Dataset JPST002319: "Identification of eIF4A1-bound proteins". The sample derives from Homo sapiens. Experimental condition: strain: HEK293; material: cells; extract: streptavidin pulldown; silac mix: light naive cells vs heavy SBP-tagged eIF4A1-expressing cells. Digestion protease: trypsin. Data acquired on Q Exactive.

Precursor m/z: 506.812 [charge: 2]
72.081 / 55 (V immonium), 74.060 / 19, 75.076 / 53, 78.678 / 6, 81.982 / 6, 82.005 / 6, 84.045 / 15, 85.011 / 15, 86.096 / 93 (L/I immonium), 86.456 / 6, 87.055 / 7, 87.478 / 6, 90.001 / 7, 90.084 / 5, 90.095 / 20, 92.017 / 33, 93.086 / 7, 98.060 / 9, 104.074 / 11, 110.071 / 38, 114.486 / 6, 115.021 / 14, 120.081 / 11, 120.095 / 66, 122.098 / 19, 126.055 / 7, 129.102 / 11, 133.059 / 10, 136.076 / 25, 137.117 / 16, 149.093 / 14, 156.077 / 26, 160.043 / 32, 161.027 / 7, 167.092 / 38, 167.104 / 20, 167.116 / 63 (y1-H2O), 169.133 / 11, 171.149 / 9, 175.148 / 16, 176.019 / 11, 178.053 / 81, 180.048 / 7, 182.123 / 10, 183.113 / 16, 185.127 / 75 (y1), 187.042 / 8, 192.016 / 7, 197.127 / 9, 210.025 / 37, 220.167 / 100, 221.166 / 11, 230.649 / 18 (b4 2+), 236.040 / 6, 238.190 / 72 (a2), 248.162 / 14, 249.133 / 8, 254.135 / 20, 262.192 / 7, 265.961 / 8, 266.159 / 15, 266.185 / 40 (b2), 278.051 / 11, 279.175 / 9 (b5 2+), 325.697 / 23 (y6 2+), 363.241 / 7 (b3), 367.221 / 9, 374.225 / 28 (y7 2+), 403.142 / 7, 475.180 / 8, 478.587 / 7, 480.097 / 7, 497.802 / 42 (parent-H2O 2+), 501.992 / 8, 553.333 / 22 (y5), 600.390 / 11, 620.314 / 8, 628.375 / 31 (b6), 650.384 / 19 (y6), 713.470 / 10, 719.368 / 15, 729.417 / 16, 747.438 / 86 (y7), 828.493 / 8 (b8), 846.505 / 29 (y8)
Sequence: R[+10.0083]VPPPALSR[+10.0083]
Match confidence: 99%
Cleavages seen: 7 of 8
Residues whose order the peaks leave open: L7-S8